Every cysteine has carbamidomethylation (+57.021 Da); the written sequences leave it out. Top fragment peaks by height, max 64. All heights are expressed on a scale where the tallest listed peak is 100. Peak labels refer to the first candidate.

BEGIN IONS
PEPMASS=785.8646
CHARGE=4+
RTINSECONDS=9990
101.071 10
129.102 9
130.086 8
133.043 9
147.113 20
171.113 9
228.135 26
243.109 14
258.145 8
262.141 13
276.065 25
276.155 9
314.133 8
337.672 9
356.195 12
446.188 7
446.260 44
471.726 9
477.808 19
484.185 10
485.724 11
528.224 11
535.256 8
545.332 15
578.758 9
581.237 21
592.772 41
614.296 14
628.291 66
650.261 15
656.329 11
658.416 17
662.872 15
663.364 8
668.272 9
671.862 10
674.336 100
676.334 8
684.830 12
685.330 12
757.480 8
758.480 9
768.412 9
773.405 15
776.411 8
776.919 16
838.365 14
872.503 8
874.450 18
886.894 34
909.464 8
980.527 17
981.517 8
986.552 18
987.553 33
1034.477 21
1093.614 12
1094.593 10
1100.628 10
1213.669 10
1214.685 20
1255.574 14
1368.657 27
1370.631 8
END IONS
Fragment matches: y1 at 147.113 | y2 at 262.141 | y6 at 674.336 | y6²⁺ at 337.672 | y7 at 773.405 | y8 at 874.450 | y9 at 1034.477 | y15²⁺ at 838.365 | y16²⁺ at 886.894 | b2 at 276.065 | b9²⁺ at 485.724 | b10²⁺ at 535.256 | b11²⁺ at 592.772 | b12 at 1255.574 | b12²⁺ at 628.291 | b13 at 1368.657 | b13²⁺ at 684.830 | y1-H2O at 129.102 | y1-NH3 at 130.086 | y6-H2O at 656.329 | a1 at 133.043 | int(PTD) at 314.133 | int(PPCE) at 484.185 | int(PPPCE) at 581.237 | int(PPPCES) at 668.272 | b13²⁺+i at 685.330
Ranked matches:
* CDPDAARAIVDALPPPCESACTVPTDVDK, probability 90%
Modifications: only the fixed ones | Elemental formula: C130H210N36O48S3 | Theoretical neutral mass: 3139.4260 Da | Mass error: +1.0 ppm | Backbone bonds with an ion: 13 of 28 | From protein: Inorganic pyrophosphatase (PPA1, Q15181) | Position in protein: 254-282 | Protein's organism: Homo sapiens | Observed mass: 3139.429 Da

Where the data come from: Species sampled: Homo sapiens. Proteomes of microdissected cells from formalin-fixed paraffin-embedded human colorectal normal mucosa, adenoma and cancer were compared. The design supports comparison of disease groups across patients, with several runs per patient sample. The proteins had been digested by trypsin. How were the ions fragmented? By HCD.